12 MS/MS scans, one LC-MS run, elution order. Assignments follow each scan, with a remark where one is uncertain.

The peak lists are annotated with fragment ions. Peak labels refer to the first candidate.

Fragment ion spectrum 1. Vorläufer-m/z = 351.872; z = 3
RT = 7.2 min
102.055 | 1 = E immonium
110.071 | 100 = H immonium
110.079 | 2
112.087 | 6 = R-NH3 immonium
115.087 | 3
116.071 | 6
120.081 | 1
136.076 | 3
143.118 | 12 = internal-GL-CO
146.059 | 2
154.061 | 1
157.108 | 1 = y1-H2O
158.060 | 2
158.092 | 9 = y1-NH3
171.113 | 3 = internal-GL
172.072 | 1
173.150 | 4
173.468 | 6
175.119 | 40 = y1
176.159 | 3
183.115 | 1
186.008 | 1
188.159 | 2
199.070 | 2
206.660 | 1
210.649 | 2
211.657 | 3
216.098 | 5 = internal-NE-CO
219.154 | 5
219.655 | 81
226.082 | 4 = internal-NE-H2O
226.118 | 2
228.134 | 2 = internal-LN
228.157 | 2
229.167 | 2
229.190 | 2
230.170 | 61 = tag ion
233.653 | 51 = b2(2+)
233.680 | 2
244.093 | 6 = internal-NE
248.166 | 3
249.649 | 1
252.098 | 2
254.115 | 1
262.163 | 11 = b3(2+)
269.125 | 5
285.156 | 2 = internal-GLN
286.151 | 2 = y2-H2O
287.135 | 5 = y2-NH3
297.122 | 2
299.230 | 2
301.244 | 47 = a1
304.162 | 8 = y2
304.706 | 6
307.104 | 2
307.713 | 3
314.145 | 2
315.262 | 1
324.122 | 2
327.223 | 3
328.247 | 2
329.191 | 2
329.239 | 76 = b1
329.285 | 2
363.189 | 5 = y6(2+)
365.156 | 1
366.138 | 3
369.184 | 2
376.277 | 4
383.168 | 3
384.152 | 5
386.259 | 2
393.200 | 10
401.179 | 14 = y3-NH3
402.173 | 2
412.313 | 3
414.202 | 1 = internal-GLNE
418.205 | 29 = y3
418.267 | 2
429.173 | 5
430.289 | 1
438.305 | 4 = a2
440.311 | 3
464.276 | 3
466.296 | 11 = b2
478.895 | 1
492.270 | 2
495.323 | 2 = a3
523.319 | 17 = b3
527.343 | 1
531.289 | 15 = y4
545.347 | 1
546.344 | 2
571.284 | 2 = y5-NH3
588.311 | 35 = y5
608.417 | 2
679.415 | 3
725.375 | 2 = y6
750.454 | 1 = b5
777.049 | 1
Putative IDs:
  (tmt)-VHGLNER (very likely, 90%)

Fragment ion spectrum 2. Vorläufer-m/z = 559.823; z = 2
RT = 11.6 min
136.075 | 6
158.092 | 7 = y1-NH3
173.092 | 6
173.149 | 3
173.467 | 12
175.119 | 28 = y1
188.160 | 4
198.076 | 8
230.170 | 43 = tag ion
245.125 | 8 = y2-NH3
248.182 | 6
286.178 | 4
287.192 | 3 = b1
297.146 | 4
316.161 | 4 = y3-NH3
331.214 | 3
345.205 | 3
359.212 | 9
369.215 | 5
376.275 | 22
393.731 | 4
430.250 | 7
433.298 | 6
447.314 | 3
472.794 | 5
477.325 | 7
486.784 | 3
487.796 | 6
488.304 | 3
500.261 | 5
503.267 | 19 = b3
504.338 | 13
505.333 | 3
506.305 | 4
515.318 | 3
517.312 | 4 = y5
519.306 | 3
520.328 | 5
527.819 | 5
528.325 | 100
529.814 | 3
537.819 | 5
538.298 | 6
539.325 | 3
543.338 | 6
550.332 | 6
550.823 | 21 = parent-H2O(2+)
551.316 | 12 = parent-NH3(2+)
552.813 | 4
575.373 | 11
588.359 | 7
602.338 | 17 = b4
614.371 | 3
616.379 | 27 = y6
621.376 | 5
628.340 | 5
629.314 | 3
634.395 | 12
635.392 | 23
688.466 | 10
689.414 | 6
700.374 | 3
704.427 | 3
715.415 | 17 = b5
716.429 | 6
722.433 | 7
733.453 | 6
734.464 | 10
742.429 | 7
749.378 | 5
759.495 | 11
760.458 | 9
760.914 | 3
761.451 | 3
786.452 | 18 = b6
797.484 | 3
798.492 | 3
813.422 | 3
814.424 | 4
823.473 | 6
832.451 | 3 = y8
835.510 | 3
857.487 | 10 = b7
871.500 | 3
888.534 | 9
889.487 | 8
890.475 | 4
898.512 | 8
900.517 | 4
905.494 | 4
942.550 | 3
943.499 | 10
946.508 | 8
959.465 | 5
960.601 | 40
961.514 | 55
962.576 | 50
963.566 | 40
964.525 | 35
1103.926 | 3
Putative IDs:
  (tmt)-GTDVLAASR (very likely, 90%)

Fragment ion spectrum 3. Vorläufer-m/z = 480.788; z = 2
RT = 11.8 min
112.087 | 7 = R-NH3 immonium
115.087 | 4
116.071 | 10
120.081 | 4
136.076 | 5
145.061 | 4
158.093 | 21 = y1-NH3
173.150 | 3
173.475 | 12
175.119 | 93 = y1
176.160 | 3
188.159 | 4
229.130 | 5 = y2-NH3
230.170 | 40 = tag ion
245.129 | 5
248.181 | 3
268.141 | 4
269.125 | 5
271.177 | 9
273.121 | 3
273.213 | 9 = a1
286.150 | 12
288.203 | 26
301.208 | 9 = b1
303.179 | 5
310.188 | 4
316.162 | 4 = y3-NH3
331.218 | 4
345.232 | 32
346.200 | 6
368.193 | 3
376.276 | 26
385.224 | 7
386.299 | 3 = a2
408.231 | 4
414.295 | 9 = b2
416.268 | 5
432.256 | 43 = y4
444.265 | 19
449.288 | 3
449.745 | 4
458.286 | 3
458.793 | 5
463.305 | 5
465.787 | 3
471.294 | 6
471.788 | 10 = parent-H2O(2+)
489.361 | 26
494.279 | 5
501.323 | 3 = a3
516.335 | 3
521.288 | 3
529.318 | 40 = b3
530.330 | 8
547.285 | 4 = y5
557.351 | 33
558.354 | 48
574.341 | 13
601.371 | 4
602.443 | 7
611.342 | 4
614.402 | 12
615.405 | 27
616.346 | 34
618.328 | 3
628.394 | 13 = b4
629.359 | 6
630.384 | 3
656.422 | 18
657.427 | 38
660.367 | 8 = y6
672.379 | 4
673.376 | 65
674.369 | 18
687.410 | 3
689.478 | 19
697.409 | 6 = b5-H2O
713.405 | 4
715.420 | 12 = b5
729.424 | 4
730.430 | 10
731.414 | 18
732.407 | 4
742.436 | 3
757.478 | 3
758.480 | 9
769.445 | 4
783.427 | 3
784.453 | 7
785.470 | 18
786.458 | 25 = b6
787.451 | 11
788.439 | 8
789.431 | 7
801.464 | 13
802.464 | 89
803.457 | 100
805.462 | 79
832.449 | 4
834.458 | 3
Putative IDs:
  (tmt)-AIDVSAR (likely, 75%)

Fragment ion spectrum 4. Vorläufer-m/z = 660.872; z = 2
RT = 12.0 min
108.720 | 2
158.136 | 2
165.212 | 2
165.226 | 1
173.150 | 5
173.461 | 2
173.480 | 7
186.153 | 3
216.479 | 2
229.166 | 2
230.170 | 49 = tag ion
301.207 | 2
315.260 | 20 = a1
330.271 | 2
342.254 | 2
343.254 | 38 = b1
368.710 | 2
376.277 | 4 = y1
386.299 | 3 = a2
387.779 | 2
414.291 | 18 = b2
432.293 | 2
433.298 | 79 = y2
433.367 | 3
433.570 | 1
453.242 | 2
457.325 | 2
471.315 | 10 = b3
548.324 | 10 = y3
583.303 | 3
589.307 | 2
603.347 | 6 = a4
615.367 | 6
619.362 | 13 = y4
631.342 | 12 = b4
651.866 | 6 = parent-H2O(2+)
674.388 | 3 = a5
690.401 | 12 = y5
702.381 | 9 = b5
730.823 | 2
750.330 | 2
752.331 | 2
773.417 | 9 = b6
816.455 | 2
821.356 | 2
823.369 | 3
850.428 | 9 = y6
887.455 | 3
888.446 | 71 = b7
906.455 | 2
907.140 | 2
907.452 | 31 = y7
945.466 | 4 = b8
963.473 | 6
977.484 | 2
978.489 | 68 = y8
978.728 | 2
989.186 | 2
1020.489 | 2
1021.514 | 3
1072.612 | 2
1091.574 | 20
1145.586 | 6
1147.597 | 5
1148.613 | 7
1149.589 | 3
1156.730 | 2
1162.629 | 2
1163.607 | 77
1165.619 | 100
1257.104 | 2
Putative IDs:
  (tmt)-IAGC(cam)AADGK(tmt) (near certain, 99%)

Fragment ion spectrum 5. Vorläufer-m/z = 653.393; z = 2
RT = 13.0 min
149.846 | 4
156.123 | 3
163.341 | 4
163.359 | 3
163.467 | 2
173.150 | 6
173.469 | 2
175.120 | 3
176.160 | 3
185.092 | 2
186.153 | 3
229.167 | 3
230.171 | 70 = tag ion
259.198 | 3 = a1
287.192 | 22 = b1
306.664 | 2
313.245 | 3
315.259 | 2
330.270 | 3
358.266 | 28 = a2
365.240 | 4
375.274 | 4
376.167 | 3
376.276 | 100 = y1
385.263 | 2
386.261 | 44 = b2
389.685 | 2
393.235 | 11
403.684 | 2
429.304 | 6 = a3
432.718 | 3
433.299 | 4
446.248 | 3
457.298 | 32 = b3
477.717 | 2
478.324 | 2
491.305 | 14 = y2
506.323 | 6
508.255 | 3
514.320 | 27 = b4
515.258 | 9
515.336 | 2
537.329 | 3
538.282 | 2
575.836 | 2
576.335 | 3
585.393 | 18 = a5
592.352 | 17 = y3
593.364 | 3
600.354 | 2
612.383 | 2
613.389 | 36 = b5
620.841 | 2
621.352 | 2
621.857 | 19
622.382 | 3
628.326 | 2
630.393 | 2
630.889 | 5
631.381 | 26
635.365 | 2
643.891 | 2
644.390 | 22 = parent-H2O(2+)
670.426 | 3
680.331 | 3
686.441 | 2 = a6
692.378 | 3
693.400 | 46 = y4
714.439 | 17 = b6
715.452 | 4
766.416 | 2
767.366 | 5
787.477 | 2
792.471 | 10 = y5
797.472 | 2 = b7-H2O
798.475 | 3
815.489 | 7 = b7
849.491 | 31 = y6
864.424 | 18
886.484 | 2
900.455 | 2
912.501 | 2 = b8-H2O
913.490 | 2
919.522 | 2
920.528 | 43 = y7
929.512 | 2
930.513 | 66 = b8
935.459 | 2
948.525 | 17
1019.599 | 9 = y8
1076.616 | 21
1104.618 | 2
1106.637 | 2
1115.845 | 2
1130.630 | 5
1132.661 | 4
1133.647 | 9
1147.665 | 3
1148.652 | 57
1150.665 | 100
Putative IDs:
  (tmt)-GVAGVTTDK(tmt) (near certain, 99%)

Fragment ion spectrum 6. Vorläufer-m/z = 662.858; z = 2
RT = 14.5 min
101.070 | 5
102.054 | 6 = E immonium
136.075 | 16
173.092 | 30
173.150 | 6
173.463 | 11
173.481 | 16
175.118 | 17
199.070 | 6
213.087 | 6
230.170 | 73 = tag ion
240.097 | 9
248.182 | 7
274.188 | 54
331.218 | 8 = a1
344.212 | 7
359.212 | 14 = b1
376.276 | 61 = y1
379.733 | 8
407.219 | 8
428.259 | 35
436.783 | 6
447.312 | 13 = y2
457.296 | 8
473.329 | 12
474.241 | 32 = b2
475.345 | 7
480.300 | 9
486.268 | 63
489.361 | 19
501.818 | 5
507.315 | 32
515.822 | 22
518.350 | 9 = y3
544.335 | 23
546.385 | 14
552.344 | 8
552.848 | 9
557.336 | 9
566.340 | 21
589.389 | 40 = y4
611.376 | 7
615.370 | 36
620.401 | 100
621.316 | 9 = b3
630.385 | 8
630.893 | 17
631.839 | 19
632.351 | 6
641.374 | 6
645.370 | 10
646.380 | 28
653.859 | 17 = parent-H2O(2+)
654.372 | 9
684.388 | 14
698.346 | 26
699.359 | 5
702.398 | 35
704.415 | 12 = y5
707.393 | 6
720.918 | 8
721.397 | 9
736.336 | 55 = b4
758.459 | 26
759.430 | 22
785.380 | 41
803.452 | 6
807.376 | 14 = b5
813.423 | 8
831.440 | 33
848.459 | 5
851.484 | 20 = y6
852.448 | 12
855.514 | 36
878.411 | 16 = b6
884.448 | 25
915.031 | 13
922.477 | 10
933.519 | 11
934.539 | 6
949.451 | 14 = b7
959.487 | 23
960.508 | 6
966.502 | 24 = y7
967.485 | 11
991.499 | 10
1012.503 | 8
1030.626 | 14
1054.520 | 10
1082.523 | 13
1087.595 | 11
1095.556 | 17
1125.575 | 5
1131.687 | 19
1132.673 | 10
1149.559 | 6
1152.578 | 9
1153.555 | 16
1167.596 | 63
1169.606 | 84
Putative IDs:
  (tmt)-EDFDAAAK(tmt) (very likely, 90%)

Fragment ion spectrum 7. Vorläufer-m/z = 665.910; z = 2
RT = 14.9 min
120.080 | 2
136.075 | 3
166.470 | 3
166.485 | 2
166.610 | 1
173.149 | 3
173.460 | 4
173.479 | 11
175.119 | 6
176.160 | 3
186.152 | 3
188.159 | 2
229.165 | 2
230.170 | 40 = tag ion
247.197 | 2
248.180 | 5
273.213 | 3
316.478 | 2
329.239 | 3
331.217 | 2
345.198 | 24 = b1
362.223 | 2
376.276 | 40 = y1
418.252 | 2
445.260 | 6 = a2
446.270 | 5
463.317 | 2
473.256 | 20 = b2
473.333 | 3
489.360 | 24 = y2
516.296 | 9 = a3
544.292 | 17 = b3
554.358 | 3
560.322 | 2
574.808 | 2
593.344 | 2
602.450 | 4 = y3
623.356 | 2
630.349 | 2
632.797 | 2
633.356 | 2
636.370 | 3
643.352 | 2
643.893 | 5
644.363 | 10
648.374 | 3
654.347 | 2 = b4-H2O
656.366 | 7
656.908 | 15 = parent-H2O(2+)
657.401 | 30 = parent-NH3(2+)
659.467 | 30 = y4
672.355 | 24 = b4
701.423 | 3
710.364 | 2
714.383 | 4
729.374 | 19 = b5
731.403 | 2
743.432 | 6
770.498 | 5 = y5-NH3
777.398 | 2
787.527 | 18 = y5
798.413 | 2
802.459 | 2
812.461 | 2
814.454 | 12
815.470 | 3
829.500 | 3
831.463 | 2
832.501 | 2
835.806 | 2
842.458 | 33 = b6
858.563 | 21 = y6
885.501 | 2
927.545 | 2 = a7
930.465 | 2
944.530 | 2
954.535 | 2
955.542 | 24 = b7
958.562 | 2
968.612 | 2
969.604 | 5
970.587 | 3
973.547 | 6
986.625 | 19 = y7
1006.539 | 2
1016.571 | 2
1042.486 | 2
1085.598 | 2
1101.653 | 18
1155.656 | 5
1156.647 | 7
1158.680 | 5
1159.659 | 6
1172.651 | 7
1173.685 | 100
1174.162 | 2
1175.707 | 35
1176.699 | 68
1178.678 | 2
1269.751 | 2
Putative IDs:
  (tmt)-DQAQGIIK(tmt) (near certain, 98%)

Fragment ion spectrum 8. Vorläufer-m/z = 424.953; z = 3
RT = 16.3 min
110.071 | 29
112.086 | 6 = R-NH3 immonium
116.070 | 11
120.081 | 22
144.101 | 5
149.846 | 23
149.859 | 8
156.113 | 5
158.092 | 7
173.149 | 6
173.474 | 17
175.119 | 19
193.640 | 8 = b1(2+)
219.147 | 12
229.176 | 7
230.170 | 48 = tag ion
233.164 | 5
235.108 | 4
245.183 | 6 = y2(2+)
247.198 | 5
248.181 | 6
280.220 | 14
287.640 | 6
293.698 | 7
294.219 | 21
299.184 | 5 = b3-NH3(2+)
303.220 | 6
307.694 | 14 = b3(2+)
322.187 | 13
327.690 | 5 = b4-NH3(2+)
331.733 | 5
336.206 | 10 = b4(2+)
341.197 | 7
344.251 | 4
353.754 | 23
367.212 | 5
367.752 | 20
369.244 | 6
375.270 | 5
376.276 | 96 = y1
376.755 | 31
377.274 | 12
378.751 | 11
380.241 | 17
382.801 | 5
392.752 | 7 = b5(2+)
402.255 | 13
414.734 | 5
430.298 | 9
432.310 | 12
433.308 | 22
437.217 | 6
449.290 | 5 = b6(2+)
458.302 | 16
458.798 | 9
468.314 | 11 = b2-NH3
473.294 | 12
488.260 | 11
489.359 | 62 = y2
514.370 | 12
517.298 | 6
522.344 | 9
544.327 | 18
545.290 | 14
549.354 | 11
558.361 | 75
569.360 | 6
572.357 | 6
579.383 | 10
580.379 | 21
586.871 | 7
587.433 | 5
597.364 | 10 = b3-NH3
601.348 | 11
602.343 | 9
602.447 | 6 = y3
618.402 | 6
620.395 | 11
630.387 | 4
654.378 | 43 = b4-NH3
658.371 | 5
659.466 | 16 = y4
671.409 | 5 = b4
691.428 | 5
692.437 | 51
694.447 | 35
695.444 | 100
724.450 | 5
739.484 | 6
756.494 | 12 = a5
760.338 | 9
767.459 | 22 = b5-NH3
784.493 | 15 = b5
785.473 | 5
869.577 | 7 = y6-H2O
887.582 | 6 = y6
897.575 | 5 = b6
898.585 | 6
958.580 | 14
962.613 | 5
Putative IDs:
  (tmt)-RVEGLIK(tmt) (toss-up, 60%)

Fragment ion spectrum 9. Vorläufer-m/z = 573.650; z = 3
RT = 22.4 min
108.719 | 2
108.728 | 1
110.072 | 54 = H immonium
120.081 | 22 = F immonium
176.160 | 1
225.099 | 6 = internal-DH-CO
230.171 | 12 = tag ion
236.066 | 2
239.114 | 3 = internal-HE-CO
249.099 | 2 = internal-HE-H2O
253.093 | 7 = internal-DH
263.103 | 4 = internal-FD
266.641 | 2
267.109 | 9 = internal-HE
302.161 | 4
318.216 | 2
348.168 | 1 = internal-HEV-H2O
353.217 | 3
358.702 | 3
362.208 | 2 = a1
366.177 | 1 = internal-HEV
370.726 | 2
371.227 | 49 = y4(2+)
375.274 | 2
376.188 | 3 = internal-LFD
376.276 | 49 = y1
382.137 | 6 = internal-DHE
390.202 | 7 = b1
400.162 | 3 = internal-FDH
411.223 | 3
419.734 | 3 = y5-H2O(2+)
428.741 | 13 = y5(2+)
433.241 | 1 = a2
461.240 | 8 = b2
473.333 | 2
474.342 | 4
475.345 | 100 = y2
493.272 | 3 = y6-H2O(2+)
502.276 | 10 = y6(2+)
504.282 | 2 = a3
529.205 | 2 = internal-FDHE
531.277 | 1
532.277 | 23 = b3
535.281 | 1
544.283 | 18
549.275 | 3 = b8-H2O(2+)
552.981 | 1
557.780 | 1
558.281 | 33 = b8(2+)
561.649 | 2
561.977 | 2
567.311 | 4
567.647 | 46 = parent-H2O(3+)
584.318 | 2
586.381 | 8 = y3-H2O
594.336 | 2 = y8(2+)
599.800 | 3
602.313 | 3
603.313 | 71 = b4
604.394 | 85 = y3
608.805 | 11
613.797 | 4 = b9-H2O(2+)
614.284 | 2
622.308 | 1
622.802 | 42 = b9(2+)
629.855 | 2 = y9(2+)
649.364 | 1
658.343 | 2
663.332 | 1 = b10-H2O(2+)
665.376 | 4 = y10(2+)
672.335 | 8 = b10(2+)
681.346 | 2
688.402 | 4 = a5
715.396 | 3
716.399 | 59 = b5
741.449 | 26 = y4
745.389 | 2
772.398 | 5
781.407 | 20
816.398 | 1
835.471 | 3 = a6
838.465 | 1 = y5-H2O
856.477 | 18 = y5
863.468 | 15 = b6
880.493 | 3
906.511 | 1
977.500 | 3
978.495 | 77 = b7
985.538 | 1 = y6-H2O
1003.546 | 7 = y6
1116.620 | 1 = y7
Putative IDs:
  (tmt)-C(cam)AAALFDHEVK(tmt) (near certain, 99%)

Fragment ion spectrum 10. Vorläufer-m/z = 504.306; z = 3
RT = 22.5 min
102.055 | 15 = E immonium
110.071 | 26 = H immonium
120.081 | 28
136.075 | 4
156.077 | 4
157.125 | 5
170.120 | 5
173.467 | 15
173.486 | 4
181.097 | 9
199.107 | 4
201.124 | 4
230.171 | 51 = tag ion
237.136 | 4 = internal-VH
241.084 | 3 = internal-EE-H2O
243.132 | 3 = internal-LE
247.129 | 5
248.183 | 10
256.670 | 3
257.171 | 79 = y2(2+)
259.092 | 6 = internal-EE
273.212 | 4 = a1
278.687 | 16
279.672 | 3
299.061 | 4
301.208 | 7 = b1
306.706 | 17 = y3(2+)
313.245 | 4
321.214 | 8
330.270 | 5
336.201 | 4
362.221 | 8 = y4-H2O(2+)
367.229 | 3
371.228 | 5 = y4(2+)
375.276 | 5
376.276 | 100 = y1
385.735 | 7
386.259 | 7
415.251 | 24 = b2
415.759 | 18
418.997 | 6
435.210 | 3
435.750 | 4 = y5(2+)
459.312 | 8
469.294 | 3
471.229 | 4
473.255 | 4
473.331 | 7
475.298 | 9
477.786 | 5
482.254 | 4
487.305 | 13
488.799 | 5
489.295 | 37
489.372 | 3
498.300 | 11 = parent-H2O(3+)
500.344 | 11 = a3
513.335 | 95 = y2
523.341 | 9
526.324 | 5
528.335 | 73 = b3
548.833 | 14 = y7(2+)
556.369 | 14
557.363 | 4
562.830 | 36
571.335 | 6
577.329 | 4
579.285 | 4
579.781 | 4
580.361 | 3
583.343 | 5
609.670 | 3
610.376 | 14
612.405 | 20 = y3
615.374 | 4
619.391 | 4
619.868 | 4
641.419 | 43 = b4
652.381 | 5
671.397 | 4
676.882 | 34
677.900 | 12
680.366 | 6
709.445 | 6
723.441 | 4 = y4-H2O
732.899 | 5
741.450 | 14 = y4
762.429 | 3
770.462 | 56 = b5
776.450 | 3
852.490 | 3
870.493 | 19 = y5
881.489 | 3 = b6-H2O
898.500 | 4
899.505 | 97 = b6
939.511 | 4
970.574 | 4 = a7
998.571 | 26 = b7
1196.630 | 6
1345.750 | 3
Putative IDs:
  (tmt)-ANILEEVHK(tmt) (near certain, 98%)

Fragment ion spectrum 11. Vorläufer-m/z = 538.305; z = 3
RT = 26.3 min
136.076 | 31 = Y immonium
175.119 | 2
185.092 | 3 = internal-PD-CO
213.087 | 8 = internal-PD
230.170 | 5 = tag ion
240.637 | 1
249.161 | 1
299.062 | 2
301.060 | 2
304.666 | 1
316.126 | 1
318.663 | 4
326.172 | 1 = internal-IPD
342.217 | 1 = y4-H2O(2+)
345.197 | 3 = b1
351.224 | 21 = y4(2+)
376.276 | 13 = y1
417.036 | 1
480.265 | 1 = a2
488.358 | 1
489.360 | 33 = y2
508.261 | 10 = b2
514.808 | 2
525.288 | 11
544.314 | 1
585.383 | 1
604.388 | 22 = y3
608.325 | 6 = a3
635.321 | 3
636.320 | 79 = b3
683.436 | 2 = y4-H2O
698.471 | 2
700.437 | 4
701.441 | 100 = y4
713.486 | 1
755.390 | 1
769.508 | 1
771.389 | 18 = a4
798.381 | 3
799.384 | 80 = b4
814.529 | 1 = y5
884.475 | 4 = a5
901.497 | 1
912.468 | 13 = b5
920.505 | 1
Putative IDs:
  (tmt)-DYQYIPDLK(tmt) (near certain, 99%)

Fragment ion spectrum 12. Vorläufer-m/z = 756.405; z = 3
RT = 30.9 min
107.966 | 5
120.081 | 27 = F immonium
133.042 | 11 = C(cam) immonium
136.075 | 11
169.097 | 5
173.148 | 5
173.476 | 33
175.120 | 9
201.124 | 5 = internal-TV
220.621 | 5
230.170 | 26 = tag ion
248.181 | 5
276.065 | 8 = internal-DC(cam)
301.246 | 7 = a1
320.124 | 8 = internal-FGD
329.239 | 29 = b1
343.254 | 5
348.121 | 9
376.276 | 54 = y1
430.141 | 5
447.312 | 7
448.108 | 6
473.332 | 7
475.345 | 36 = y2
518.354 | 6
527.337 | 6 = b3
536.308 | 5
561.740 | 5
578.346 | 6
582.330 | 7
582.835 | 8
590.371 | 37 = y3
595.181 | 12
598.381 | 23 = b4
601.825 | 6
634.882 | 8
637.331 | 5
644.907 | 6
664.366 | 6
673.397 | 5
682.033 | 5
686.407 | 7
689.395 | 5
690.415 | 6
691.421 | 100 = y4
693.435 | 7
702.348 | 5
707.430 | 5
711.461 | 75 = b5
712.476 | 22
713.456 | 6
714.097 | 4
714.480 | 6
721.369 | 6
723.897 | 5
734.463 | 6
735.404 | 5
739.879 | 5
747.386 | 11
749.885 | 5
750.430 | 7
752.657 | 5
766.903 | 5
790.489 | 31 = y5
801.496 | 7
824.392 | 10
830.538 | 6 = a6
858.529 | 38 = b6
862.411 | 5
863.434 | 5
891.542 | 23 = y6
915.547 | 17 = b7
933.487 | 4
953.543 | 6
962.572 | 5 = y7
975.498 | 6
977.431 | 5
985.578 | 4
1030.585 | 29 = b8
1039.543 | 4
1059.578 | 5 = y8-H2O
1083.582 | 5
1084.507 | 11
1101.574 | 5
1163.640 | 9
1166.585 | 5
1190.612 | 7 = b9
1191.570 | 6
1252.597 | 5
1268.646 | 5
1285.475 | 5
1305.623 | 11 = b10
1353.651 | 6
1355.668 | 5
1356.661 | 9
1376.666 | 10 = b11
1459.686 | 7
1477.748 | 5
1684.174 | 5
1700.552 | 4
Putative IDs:
  (tmt)-VPTALFGDC(cam)DATVTDVK(tmt) (near certain, 99%)

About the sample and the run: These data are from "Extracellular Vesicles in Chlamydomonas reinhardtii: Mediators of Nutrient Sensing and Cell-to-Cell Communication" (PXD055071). Sample: Chlamydomonas reinhardtii. Digestion was done with trypsin. Instrument: Orbitrap Fusion (fragmentation by HCD).